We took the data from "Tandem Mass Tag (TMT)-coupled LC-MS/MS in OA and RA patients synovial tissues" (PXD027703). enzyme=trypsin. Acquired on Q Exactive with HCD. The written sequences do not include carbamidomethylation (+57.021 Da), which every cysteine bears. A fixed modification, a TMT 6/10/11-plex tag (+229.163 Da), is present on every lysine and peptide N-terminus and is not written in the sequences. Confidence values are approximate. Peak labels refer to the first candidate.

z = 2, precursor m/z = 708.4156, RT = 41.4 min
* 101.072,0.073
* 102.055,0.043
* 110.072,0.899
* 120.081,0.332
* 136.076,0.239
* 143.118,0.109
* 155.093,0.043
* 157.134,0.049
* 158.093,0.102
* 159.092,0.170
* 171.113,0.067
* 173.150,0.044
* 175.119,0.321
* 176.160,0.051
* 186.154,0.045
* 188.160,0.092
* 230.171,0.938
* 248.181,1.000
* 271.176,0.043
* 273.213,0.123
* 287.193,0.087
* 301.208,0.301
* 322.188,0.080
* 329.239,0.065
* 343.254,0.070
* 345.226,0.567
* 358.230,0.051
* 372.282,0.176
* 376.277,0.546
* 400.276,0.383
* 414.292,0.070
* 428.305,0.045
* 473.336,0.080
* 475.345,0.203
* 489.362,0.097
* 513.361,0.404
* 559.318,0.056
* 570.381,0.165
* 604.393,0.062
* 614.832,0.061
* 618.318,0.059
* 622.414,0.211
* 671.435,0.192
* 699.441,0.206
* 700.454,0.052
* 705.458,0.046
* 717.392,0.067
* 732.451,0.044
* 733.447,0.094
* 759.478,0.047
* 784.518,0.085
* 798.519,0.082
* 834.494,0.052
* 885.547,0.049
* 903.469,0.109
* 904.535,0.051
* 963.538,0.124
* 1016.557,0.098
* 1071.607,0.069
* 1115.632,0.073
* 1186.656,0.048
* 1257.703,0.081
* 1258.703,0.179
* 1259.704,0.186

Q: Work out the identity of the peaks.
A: y(1) +R 175.119; y(3) +GL 345.226; y(6) +SAD 618.318; y(7) +V 717.392; y(8) +W 903.469; y(9) +L 1016.557; y(10) +V 1115.632; b(1) +A 301.208; b(2) +V 400.276; b(3) +L 513.361; b(4) +W 699.441; b(6) +VS 885.547; b(8) +AD 1071.607; y(1)-NH3 158.093; y(2)-NH3 271.176; a(1) 273.213; a(2) 372.282; Imm-W 159.092; tag ion 230.171

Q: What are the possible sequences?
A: AVLWVSADGLR [99%]

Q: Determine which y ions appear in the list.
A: y1, y3, y6, y7, y8, y9 and y10.

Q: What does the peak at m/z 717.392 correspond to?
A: m/z 717.392: y(7), the last 7 residues (VSADGLR), charge 1+.

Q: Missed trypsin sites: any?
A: No, none.

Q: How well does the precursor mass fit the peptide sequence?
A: Theoretical m/z 708.4140; mass error +2.2 ppm.